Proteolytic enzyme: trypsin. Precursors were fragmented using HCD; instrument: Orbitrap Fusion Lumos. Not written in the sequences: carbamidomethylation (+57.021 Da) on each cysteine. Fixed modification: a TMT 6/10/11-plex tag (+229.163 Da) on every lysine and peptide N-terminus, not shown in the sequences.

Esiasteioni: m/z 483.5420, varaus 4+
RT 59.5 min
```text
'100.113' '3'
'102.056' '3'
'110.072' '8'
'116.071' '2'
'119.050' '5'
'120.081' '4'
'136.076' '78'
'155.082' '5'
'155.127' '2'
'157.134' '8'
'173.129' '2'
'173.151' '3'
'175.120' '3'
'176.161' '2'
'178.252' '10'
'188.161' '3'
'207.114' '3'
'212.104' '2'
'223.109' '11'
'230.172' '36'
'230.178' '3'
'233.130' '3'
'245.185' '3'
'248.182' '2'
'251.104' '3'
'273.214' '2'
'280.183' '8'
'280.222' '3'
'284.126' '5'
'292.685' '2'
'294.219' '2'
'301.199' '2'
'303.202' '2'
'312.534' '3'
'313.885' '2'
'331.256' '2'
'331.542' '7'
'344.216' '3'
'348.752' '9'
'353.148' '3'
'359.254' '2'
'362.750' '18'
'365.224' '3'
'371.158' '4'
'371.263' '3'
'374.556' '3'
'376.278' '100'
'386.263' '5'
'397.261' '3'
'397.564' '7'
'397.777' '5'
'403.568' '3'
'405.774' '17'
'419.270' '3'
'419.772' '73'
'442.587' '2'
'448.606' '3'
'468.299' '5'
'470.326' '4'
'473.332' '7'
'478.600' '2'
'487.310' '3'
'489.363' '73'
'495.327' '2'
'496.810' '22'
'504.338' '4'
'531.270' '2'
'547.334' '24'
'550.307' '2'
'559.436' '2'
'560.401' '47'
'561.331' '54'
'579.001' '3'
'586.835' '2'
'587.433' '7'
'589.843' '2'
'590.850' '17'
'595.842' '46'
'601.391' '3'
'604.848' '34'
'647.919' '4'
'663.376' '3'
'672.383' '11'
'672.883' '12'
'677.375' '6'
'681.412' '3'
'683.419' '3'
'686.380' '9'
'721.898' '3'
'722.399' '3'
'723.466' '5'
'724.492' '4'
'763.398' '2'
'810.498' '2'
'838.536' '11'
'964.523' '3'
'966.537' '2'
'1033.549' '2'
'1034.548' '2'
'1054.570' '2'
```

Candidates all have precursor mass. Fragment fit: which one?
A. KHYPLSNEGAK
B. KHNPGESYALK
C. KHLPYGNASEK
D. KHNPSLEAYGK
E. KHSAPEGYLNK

B. b and y ion matches: 6 for A, 23 for B, 6 for C, 10 for D and 5 for E.

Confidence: 99%
Fragment matches: imm E = 102.056, imm H = 110.072, imm Y = 136.076, internal PG = 155.082, internal NP = 212.104, internal SY-CO = 223.109, tag ion = 230.172, y2(2+) = 245.185, internal SY = 251.104, b3(3+) = 280.183, internal PGE = 284.126, b1(2+) = 294.219, b4(3+) = 312.534, b5(3+) = 331.542, y1-NH3 = 359.254, b2(2+) = 362.750, internal PGES = 371.158, b6(3+) = 374.556, y1 = 376.278, b7(3+) = 403.568, b3(2+) = 419.772, b4(2+) = 468.299, y2 = 489.363, b5(2+) = 496.810, a1 = 559.436, y3 = 560.401, b6(2+) = 561.331, b1 = 587.433, b7-H2O(2+) = 595.842, b7(2+) = 604.848, b8-H2O(2+) = 677.375, b8(2+) = 686.380, b9(2+) = 721.898, b9(2+)+i = 722.399, y4 = 723.466, b2 = 724.492, y5 = 810.498, b3 = 838.536